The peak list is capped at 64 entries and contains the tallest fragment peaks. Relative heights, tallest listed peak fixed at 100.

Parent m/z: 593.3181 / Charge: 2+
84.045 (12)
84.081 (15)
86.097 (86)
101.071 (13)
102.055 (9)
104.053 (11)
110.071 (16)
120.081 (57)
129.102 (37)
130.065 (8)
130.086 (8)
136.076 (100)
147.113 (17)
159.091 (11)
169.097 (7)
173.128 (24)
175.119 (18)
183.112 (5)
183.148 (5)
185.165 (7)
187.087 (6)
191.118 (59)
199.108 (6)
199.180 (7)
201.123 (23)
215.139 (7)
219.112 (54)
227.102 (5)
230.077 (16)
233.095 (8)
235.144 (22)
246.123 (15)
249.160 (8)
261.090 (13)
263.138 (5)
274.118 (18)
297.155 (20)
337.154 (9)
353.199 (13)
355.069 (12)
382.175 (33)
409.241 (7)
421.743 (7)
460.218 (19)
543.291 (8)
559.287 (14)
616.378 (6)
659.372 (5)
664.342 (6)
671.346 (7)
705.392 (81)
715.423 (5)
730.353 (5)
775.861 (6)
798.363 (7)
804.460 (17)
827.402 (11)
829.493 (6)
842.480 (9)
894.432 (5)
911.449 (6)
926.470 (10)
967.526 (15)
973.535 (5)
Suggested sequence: AFYVPAQYVK 0.99
PTMs: none | Chemical formula: C59H84N12O14 | Error: -1.1 ppm | Backbone bonds with an ion: 5 of 9 | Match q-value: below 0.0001 | Neutral mass: 1184.622 Da | Residues the ladder does not order: A1-F2, P5-Q7, Y8-V9
Explained peaks: y1 (147.113) | y3 (409.241) | y6 (705.392) | y6 2+ (353.199) | y7 (804.460) | y8 (967.526) | b2 (219.112) | b3 (382.175) | y1-H2O (129.102) | y1-NH3 (130.086) | a2 (191.118) | internal PA (169.097) | internal YV-CO (235.144) | internal YV (263.138) | internal PAQ (297.155) | internal PAQY (460.218) | internal PAQYV (559.287) | imm Q-NH3 (84.045) | imm K-NH3 (84.081) | imm Q (101.071) | imm F (120.081) | imm Y (136.076)

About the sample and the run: Organisms in this study: Homo sapiens and Mus musculus. Protease for the digest: trypsin. Acquisition was done on Q Exactive.